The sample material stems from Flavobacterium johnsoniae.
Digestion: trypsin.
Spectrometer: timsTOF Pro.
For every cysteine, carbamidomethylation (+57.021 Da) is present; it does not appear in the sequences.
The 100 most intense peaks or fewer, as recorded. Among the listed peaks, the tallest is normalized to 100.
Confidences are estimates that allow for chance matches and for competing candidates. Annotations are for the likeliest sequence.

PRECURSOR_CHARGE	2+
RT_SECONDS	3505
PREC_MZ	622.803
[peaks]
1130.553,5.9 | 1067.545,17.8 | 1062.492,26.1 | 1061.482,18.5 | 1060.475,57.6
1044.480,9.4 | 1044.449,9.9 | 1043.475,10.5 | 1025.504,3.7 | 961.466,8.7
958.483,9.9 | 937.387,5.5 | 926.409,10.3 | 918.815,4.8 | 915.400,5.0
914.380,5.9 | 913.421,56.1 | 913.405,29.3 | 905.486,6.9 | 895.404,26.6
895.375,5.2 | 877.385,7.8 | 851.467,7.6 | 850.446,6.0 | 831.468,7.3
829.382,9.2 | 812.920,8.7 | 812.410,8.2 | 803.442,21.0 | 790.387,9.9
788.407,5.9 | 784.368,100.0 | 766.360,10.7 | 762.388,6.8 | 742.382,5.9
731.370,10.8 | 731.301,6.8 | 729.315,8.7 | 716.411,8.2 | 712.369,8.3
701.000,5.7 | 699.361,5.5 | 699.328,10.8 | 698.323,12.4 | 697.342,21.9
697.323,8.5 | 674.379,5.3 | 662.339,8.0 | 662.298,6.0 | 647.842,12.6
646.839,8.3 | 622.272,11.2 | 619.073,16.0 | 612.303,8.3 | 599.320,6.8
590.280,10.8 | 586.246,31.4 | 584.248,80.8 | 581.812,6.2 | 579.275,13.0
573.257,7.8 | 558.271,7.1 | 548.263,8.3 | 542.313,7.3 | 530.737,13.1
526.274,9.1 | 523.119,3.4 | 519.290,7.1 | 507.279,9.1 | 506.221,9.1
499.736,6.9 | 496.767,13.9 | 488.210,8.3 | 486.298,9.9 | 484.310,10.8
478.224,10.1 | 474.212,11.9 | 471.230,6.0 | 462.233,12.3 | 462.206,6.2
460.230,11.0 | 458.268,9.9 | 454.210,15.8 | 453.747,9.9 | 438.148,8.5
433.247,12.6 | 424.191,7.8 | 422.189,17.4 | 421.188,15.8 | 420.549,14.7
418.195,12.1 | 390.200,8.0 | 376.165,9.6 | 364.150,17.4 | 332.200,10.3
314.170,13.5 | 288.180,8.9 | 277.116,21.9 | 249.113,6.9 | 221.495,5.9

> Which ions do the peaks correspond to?
421.188 [y3]; 584.248 [y4]; 697.342 [y5]; 784.368 [y6]; 913.405 [y7]; 1060.475 [y8]; 530.737 [y8^2+]; 332.200 [b3]; 548.263 [b5]; 766.360 [y6-H2O]; 895.404 [y7-H2O]; 364.150 [FES internal]; 390.200 [LFE internal]; 1061.482 [y8 13C]

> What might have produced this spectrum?
ALFESIYNCK, probability 0.99